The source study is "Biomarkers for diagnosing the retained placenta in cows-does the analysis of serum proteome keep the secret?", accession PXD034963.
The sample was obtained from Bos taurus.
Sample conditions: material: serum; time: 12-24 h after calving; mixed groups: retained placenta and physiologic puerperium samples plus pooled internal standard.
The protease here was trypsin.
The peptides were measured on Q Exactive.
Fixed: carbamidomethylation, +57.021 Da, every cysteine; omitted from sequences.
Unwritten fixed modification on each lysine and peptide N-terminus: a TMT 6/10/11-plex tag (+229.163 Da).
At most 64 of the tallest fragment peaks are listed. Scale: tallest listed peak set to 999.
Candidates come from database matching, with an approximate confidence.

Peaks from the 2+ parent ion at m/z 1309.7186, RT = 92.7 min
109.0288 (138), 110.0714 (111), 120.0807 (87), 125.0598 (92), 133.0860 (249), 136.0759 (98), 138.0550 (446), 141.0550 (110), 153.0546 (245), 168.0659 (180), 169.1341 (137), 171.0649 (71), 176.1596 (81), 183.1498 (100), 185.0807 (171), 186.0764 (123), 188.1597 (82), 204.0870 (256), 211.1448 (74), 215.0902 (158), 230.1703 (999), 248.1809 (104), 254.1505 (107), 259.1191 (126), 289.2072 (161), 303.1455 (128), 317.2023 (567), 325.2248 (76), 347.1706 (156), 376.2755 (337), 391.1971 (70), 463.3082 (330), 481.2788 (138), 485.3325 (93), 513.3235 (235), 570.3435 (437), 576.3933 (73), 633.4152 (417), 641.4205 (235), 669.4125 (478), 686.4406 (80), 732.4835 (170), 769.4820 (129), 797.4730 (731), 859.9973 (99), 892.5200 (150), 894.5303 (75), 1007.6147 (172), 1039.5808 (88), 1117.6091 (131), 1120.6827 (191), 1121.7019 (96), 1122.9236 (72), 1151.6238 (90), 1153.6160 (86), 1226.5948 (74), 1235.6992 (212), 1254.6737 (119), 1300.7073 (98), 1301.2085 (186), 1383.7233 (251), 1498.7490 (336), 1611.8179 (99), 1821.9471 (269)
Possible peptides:
* SPVGVQPILN(+0.98)ENTFCVGLSK: confident
Calculated monoisotopic mass: 2617.4191 Da
Matched intensity: 65%
Cleavages seen: 17 of 19
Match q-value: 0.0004
Protein: Haptoglobin (HP, Q2TBU0)
Species: Bos taurus
Order not shown by the fragments: P2-V3, N12-T13
Annotation:
109.0288 138 ?
110.0714 111 ?
120.0807 87 imm F
125.0598 92 ?
133.0860 249 ?
136.0759 98 ?
138.0550 446 ?
141.0550 110 ?
153.0546 245 ?
168.0659 180 ?
169.1341 137 ?
171.0649 71 ?
176.1596 81 ?
183.1498 100 internal-PI-CO
185.0807 171 ?
186.0764 123 ?
188.1597 82 ?
204.0870 256 ?
211.1448 74 internal-PI
215.0902 158 ?
230.1703 999 intact tag
248.1809 104 ?
254.1505 107 internal-PVG
259.1191 126 ?
289.2072 161 a_1
303.1455 128 ?
317.2023 567 b_1
325.2248 76 ?
347.1706 156 ?
376.2755 337 y_1
391.1971 70 ?
463.3082 330 y_2
481.2788 138 internal-PVGVQ
485.3325 93 a_3
513.3235 235 b_3
570.3435 437 b_4
576.3933 73 y_3
633.4152 417 y_4
641.4205 235 a_5
669.4125 478 b_5
686.4406 80 ?
732.4835 170 y_5
769.4820 129 a_6
797.4730 731 b_6
859.9973 99 ?
892.5200 150 y_6
894.5303 75 b_7
1007.6147 172 b_8
1039.5808 88 y_7
1117.6091 131 ?
1120.6827 191 b_9
1121.7019 96 ?
1122.9236 72 ?
1151.6238 90 y_19(2+)
1153.6160 86 ?
1226.5948 74 ?
1235.6992 212 ?
1254.6737 119 y_9
1300.7073 98 p-H2O(2+)
1301.2085 186 p-NH3(2+)
1383.7233 251 y_10
1498.7490 336 y_11
1611.8179 99 y_12
1821.9471 269 y_14